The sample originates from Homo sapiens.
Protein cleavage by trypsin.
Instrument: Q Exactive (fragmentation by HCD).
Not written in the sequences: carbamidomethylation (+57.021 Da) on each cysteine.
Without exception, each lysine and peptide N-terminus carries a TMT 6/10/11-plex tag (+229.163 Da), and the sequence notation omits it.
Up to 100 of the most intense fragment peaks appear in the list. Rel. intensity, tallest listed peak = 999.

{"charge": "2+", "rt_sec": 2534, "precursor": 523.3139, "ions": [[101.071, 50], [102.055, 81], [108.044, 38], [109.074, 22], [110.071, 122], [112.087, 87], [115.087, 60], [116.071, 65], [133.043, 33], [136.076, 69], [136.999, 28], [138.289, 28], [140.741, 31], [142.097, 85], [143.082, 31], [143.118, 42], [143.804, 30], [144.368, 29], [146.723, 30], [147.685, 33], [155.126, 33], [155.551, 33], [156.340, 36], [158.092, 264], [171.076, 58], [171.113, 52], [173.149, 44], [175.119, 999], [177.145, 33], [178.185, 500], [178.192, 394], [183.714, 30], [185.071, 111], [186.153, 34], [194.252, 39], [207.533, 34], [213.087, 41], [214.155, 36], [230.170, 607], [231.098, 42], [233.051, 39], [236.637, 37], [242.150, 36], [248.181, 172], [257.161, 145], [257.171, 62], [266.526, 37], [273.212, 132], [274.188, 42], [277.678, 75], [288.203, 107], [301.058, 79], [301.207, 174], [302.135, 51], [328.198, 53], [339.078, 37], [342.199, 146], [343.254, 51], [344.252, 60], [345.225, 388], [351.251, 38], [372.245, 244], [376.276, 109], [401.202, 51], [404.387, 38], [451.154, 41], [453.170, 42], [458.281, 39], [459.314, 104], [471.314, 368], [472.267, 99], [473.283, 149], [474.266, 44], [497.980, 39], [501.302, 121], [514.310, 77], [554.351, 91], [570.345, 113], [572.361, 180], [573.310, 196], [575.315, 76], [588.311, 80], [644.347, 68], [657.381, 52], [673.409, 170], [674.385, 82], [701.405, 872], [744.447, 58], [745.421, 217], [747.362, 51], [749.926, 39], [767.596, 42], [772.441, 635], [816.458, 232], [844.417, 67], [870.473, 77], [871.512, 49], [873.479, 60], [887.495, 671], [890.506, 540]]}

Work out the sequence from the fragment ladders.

The neutral mass calculated from the precursor m/z 523.3139 and charge 2+ is 1044.613 Da.

y-ion series, C-terminus onward, starting at 19.018 (water plus a proton):
y1 175.119: +156.101 = R
y2 274.188: +99.069 = V
y3 345.225: +71.037 = A
y4 474.266: +129.041 = E
y5 575.315: +101.049 = T
y6 674.385: +99.070 = V
y7 745.421: +71.036 = A
Intact peptide (MH+) less the final y ion: 300.20 = A with the terminal +229.16

In the b series, reading runs from the N-terminus and begins at a proton (1.007):
b1 301.207: +300.200 = A with the terminal +229.16
b2 372.245: +71.038 = A
b3 471.314: +99.069 = V
b4 572.361: +101.047 = T
b5 701.405: +129.044 = E
b6 772.441: +71.036 = A
b7 871.512: +99.071 = V
Remainder from the last b ion to MH+ minus water: 156.10 = R

Peptide: AAVTEAVR | calculated mass: 1044.613 Da.

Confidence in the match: 0.99
Annotated peaks: y1+ 175.119, b5+ 701.405, b6+ 772.441, whole tag 230.170, y3+ 345.225, b3+ 471.314, y1-NH3+ 158.092, b2+ 372.245, y7+ 745.421, b4+ 572.361, b1+ 301.207, a5+ 673.409, y2-NH3+ 257.161, a1+ 273.212, b4-H2O+ 554.351, imm R-NH3 112.087, y6+ 674.385, imm E 102.055, precursor-H2O++ 514.310, y5+ 575.315, a2+ 344.252, a6+ 744.447, y3-NH3+ 328.198, internal AV 171.113, internal AVTE 401.202, internal TEA 302.135, b7+ 871.512, y4+ 474.266, internal AV-CO 143.118, y2+ 274.188, internal TE 231.098, internal TE-H2O 213.087